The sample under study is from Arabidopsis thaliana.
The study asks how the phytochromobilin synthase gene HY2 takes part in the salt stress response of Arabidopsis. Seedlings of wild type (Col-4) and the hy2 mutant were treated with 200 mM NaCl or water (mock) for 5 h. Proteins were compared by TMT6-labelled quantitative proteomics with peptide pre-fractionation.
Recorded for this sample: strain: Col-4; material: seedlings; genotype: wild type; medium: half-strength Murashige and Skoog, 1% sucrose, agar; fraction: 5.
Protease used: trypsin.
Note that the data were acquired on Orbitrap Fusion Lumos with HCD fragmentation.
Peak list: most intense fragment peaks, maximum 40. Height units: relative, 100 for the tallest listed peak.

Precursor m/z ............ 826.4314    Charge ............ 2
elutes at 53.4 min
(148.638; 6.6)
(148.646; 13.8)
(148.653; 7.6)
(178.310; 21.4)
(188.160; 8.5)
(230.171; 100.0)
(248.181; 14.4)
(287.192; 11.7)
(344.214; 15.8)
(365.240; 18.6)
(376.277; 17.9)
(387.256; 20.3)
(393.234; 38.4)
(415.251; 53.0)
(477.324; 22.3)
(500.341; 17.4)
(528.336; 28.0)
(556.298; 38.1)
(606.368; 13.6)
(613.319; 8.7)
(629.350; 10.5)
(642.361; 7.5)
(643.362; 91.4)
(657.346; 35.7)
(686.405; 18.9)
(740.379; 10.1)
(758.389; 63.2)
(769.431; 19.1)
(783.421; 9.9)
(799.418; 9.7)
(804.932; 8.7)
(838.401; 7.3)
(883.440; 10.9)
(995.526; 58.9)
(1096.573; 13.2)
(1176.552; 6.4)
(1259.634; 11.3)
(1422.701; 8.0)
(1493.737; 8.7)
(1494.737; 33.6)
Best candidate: [+229.1629]-YYTPEYETK[+229.1629]
Probability correct: 0.90
Explained intensity: 44%; Cleavages seen: 7 of 8; Neutral mass: 1650.848 Da
Ions assigned: whole tag 230.171; a1 365.240; y1 376.277; b1 393.234; y2 477.324; b2 556.298; y3 606.368; a3 629.350; b3 657.346; y4 769.431; b5 883.440; y6 995.526; y7 1096.573; y8 1259.634